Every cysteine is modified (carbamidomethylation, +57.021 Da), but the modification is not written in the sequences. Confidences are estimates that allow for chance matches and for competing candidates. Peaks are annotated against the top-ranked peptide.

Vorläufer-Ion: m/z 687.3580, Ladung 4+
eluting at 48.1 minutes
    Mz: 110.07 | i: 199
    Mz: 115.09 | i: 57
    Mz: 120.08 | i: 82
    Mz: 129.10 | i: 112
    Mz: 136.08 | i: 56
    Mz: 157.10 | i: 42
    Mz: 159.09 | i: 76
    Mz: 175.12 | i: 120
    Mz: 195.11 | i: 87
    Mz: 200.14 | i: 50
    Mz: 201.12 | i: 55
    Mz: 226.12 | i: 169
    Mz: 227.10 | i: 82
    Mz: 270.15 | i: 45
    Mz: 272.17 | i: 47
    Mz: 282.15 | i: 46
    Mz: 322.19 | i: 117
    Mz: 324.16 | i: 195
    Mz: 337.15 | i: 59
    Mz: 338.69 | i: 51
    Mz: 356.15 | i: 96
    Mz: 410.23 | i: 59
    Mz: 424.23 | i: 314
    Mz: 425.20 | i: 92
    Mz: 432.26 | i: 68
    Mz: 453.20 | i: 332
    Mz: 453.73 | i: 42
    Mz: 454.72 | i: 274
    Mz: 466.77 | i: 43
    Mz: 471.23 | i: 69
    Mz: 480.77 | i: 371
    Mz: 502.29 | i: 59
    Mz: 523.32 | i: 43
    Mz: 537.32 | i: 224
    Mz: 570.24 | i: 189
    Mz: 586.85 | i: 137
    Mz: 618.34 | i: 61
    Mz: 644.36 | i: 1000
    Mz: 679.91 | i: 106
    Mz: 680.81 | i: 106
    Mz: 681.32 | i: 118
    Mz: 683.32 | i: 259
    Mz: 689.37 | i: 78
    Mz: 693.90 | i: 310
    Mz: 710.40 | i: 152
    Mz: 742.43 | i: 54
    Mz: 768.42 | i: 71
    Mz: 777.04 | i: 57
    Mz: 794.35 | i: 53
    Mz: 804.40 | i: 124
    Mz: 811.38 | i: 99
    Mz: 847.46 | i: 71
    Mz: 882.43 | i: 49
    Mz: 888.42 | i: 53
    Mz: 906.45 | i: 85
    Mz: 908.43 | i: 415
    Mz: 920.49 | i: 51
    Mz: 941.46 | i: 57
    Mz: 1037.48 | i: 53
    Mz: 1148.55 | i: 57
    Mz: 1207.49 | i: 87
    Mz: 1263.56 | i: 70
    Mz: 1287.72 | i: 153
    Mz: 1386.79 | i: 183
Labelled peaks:
| m/z | ion |
|---|---|
| 175.12 | y1 +R |
| 322.19 | y2 +F |
| 811.38 | y6 |
| 908.43 | y7 +P |
| 454.72 | y7²⁺ |
| 1037.48 | y8 +E |
| 1263.56 | y10 +PE |
| 680.81 | y11²⁺ +P |
| 710.40 | b8 |
| 847.46 | b9 +H |
| 424.23 | b9²⁺ |
| 480.77 | b10²⁺ +L |
| 537.32 | b11²⁺ +L |
| 586.85 | b12²⁺ +V |
| 1287.72 | b13 +D |
| 644.36 | b13²⁺ |
| 1386.79 | b14 +V |
| 693.90 | b14²⁺ |
| 742.43 | b15²⁺ +P |
| 794.35 | y6-NH3 |
| 195.11 | internal PP |
| 201.12 | internal TV |
| 226.12 | internal PAG |
| 227.10 | internal PE |
| 324.16 | internal PPE |
| 356.15 | internal PEE |
| 453.20 | internal PPEE |
| 110.07 | imm. H |
| 120.08 | imm. F |
Rank 1: AGRPAGTVHLLVDVPPEEPQ[Deamidated]LSCFR (prob. 99%)
PTMs: deamidation on Q20 | Formula: C121H192N34O37S | Error: +4.4 ppm | Share of listed intensity explained: 68% | Cleavages seen: 13 of 24 | From protein: Interleukin-6 receptor subunit alpha (IL6R, P08887) | Neutral mass: 2745.403 Da | Order not fixed by the main ion series: A1-V8, P16-E17, Q20-C23

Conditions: Species: Homo sapiens. The digesting enzyme was trypsin. Fragmentation: HCD.